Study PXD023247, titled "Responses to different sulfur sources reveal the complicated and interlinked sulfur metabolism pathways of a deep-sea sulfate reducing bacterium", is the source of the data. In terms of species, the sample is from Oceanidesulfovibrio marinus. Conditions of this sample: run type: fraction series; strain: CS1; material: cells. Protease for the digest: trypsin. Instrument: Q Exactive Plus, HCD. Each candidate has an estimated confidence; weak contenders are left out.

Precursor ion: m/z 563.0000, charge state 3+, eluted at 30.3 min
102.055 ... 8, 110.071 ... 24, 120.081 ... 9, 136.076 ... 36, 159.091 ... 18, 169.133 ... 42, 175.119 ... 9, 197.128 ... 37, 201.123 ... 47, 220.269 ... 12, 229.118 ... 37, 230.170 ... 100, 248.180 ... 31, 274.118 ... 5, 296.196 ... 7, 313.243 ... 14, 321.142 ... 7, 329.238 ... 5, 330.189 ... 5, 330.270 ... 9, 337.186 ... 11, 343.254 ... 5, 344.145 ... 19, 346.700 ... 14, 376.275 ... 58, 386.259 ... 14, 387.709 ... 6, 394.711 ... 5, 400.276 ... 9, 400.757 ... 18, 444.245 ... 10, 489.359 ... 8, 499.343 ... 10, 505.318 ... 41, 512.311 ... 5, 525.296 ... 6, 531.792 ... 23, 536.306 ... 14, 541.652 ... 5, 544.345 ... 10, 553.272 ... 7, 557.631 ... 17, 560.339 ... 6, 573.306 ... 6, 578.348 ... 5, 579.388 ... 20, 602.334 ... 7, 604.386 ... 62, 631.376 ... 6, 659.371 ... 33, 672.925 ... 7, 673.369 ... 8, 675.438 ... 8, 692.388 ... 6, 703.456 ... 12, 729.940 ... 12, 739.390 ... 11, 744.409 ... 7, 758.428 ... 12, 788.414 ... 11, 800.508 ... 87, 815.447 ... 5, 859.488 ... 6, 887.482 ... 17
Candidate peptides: {"VEDWK[TMT6plex]PVVEK[TMT6plex]": "99%"}
Mods: a TMT 6/10/11-plex tag on K5 and a TMT 6/10/11-plex tag on K10
Elemental formula: C73[13C]8H129N15[15N]2O21
Precursor mass error: +1.4 ppm
Intensity explained: 63%
Bonds covered: 8 of 9
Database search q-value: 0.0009
Order not fixed by the main ion series: V1-E2
Ions assigned:
intact tag	230.170
y5	800.508
y3	604.386
y1	376.275
a2	201.123
internal PV-CO	169.133
y2	505.318
b2	229.118
internal PV	197.128
internal DWK[TMT6plex]	659.371
y6 2+	579.388
b3	344.145
Imm-W	159.091
y5 2+	400.757
b5	887.482
y8 2+	729.940
y4	703.456
internal EDWK[TMT6plex]	788.414
internal WK[TMT6plex]	544.345
b5 2+	444.245
Imm-E	102.055
internal PVV	296.196
a5	859.488